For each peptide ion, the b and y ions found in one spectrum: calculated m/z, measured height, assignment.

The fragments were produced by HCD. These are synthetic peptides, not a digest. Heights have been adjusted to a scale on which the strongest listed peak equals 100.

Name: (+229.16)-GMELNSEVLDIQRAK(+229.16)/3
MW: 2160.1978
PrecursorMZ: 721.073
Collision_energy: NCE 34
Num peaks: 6
376.276 25 y_1
422.782 100 y_5++
447.313 25 y_2
547.275 25 b_3
586.372 25 y_8++
990.476 12 b_7

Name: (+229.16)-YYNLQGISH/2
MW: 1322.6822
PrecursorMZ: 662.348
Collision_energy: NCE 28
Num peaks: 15
156.077 99 y_1
243.109 100 y_2
356.193 6 y_3
393.234 11 b_1
413.214 21 y_4
541.273 3 y_5
556.297 10 b_2
670.340 43 b_3
768.400 1 y_7
783.424 36 b_4
911.482 40 b_5
931.463 2 y_8
968.504 86 b_6
1081.588 65 b_7
1168.620 48 b_8

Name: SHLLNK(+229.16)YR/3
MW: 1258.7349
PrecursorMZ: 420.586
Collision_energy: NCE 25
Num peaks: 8
175.119 9 y_1
225.098 33 b_2
338.182 7 y_2
405.245 7 y_4++
461.787 38 y_5++
518.329 100 y_6++
543.319 1 b_7++
586.859 2 y_7++

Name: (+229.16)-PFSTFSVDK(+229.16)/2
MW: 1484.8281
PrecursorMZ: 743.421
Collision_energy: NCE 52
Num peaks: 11
327.223 13 b_1
376.276 100 y_1
474.291 50 b_2
491.303 17 y_2
561.323 42 b_3
590.371 6 y_3
662.371 19 b_4
677.403 6 y_4
809.440 6 b_5
824.472 3 y_5
896.472 3 b_6

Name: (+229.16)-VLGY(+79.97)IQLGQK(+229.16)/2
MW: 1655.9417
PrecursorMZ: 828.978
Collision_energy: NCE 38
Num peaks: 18
329.239 100 b_1
376.276 67 y_1
442.323 46 b_2
499.344 26 b_3
504.334 16 y_2
561.356 63 y_3
674.440 35 y_4
742.374 27 b_4
802.498 24 y_5
855.458 16 b_5
915.582 16 y_6
983.516 25 b_6
1096.600 11 b_7
1153.622 4 b_8
1158.612 2 y_7
1215.634 15 y_8
1281.681 4 b_9
1328.718 15 y_9

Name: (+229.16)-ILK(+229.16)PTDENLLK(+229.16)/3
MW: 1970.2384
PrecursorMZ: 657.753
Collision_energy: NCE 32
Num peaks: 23
343.254 20 b_1
376.276 26 y_1
407.302 53 b_3++
455.828 1 b_4++
456.338 9 b_2
489.360 22 y_2
506.352 7 b_5++
563.865 100 b_6++
579.832 3 y_8++
602.444 9 y_3
628.387 21 b_7++
685.408 27 b_8++
716.487 12 y_4
741.950 25 b_9++
758.461 12 y_9++
798.492 12 b_10++
813.596 4 b_3
815.003 24 y_10++
845.529 27 y_5
960.556 3 y_6
1061.604 1 y_7
1126.724 1 b_6
1158.657 18 y_8

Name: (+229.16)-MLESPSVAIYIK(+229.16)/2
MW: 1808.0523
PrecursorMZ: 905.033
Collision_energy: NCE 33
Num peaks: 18
361.211 68 b_1
376.276 100 y_1
474.295 45 b_2
489.360 40 y_2
603.337 83 b_3
652.423 68 y_3
690.369 75 b_4
765.507 20 y_4
836.544 34 y_5
874.454 22 b_6
935.613 11 y_6
973.523 23 b_7
1044.560 37 b_8
1119.698 48 y_8
1157.644 33 b_9
1206.729 24 y_9
1320.707 13 b_10
1433.791 9 b_11

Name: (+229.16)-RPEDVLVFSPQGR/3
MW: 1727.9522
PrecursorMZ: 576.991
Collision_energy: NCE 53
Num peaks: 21
175.119 18 y_1
193.639 5 b_1++
229.130 2 y_4++
232.140 9 y_2
242.166 2 b_2++
306.687 29 b_3++
360.199 5 y_3
364.200 100 b_4++
386.271 13 b_1
413.735 14 b_5++
457.252 14 y_4
470.277 9 b_6++
519.811 3 b_7++
544.284 8 y_5
612.367 4 b_3
685.388 1 b_10++
691.352 7 y_6
727.394 26 b_4
790.421 3 y_7
826.462 5 b_5
939.546 3 b_6

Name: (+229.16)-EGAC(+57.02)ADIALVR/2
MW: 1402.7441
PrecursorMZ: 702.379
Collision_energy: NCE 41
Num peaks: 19
175.119 57 y_1
274.187 8 y_2
359.213 18 b_1
387.271 4 y_3
416.234 11 b_2
458.309 8 y_4
487.271 18 b_3
571.393 62 y_5
647.302 17 b_4
686.420 4 y_6
718.339 8 b_5
757.457 4 y_7
833.366 100 b_6
917.487 4 y_8
946.450 18 b_7
988.524 3 y_9
1017.487 20 b_8
1045.546 15 y_10
1130.571 3 b_9

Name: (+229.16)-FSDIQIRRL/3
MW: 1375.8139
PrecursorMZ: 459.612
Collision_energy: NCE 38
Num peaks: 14
222.656 1 y_3++
279.198 2 y_4++
288.203 6 y_2
343.227 52 y_5++
377.239 9 b_1
399.769 56 y_6++
444.304 1 y_3
457.283 2 y_7++
464.271 10 b_2
500.799 4 y_8++
579.298 100 b_3
685.447 2 y_5
692.382 10 b_4
820.440 4 b_5